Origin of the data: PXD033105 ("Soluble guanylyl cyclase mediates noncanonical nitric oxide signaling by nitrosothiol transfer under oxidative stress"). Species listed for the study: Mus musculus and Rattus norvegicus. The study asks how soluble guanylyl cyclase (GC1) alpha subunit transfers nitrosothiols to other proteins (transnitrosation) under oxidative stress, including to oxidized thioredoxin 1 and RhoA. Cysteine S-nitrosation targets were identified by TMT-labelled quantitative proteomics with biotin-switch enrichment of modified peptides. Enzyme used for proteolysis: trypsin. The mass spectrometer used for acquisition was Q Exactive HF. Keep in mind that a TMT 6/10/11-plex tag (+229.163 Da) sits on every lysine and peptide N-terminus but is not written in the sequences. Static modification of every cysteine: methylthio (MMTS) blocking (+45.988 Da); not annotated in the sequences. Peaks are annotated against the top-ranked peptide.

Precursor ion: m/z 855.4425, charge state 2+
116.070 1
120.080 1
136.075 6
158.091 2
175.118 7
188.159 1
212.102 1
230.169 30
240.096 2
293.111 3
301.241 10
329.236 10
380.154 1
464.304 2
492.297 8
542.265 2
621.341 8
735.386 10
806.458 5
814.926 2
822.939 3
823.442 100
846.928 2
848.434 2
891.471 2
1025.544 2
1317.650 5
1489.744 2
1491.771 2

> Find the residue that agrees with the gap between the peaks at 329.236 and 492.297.
The match is tyrosine (Y): gap 163.061, residue mass 163.063.

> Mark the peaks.
175.118 (y1); 329.236 (b1); 492.297 (b2); 621.341 (b3); 735.386 (b4); 891.471 (b6); 158.091 (y1-NH3); 542.265 (y4-NH3); 1025.544 (y9-CH4SO); 1317.650 (y11-CH4SO); 301.241 (a1); 464.304 (a2); 823.442 (precursor-CH4SO²⁺); 846.928 (precursor-NH3²⁺); 136.075 (immonium Y); 230.169 (whole tag)

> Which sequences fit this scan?
VYENVGLM[+15.9949]QQQR - 99%

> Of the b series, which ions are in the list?
b1, b2, b3, b4 and b6.